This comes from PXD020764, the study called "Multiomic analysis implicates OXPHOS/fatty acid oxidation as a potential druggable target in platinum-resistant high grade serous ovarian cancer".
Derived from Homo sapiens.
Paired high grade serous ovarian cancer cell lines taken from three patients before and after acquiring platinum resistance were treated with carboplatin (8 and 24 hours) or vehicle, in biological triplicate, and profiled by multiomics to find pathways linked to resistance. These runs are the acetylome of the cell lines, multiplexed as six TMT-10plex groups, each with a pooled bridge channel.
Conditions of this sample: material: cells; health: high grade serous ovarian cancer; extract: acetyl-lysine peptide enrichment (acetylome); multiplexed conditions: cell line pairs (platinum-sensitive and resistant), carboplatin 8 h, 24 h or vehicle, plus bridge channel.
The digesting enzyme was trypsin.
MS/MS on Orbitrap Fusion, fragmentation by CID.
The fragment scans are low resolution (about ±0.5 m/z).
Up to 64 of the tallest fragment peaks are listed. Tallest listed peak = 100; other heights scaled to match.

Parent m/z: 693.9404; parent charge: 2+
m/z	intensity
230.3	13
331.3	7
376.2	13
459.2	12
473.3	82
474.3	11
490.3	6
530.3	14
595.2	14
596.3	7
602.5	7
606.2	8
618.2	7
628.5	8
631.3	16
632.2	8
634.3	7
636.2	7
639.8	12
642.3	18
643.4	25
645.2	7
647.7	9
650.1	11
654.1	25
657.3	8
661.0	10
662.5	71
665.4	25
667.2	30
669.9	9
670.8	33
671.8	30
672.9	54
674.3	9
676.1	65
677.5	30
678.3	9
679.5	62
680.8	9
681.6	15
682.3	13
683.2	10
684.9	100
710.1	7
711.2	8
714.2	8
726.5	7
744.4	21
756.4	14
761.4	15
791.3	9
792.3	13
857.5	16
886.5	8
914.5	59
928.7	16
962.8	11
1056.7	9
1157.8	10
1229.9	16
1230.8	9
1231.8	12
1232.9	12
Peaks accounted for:
y1+: 376.2
y2+: 473.3
y3+: 643.4
y4+: 756.4
y5+: 857.5
y6+: 928.7
y7+: 1056.7
b1+: 331.3
b2+: 459.2
b3+: 530.3
b4+: 631.3
b5+: 744.4
b6+: 914.5
b5-H2O+: 726.5
a6+: 886.5
prec-H2O++: 684.9
y2+ isotope: 474.3
b4+ isotope: 632.2
Shortlist: {"(tmt)-TQATLK(ac)PK(tmt)": "99%"}
Modifications: a TMT 6/10/11-plex tag on the N-terminus, acetylation on K6 and a TMT 6/10/11-plex tag on K8; Explained intensity: 36%; Bond coverage: 7 of 7; Organism: Homo sapiens; Observed mass: 1385.866 Da; Stretches of unproven order: none